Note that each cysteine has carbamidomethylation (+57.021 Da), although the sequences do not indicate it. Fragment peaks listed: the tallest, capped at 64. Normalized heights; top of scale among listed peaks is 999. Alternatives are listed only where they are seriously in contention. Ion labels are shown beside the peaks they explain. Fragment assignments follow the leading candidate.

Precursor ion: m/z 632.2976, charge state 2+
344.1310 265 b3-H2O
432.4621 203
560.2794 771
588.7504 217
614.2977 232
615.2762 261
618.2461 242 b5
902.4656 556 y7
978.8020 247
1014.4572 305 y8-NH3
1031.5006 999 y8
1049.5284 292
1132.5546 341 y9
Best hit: MTEQQQELEK (confidence 90%)
Mods: none
Formula: C51H86N14O21S
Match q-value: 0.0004
From protein: Uncharacterized protein (MXAN_4430, Q1D422)
Residues: 1-10
Organism: Myxococcus xanthus
Measured neutral mass: 1262.581 Da

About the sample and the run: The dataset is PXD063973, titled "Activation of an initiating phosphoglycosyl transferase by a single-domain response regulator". The sample under study is from Myxococcus xanthus DK 1622. Experimental condition: strain: DK1622 background; material: cells. Protease: trypsin. Fragmentation by HCD; spectra measured on Orbitrap Exploris 480.